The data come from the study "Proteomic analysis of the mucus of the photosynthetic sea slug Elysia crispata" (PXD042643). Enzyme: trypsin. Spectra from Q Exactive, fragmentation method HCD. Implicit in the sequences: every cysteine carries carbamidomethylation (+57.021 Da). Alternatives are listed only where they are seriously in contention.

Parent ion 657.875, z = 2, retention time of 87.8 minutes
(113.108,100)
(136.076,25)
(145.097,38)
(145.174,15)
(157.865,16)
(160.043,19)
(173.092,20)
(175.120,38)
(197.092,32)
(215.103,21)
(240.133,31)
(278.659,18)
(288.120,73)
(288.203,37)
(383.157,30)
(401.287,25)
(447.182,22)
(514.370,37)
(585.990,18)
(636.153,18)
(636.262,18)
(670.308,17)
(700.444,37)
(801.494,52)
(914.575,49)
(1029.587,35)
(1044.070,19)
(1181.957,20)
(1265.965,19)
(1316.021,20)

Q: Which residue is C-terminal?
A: Arginine, written R.

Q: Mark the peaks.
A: y1 +R (175.120); y2 +I (288.203); y3 +I (401.287); y4 +L (514.370); y5 +W (700.444); y6 +T (801.494); y7 +L (914.575); b2 +(+42.01)-AT (215.103); b2-H2O (197.092); b4-H2O (383.157); internal TAD (288.120)

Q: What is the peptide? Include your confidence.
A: (+42.01)-ATADLTWLIIR
Reliability: 0.99

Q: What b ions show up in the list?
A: b2.

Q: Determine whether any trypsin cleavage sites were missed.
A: The peptide contains none.